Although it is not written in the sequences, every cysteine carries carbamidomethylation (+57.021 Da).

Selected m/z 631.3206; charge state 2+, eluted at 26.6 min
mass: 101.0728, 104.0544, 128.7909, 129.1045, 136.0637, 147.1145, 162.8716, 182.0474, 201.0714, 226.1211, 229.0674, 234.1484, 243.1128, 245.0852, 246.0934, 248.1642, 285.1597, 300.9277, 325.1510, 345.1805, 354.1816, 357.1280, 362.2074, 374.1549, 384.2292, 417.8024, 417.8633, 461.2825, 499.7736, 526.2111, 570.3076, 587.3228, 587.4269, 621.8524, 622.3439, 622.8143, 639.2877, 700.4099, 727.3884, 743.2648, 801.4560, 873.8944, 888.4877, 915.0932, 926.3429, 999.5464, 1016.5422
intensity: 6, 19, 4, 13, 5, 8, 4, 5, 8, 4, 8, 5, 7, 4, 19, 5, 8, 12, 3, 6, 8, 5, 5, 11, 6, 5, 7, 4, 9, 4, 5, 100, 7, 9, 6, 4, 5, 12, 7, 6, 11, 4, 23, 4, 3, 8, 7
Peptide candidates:
1. MNQSTIPQQSK, near certain
Mods: none; Chemical formula: C51H88N16O19S; Precursor error: +10.6 ppm; Cleavages seen: 8 of 10; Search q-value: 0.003; Protein match: Cell division protein SepF (sepF, A0AAW9K9C4); Location: 69-79; Neutral mass: 1260.627 Da; Specificity: one end was not made by the enzyme; Residues the ladder does not order: M1-N2, P7-Q8
Peak assignments: {"imm(Q)": 101.0728, "imm(M)": 104.0544, "y1-H2O": 129.1045, "y1": 147.1145, "int(PQ)": 226.1211, "b2-NH3": 229.0674, "y2": 234.1484, "int(NQ)": 243.1128, "b2": 246.0934, "y5-H2O 2+": 285.1597, "y3-NH3": 345.1805, "int(PQQ)": 354.1816, "b3-NH3": 357.1280, "y3": 362.2074, "b3": 374.1549, "y9-H2O 2+": 499.7736, "y5": 587.3228, "precursor-NH3 2+": 622.8143, "y6": 700.4099, "y7": 801.4560, "y8": 888.4877, "y9": 1016.5422}

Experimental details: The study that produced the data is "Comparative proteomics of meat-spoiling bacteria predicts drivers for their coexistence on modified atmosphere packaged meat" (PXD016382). Experimental condition: material: bacterial cells; medium: meat simulation medium; time: exponential growth phase. Digestion protease: trypsin. Spectra were recorded on Q Exactive HF-X using HCD fragmentation.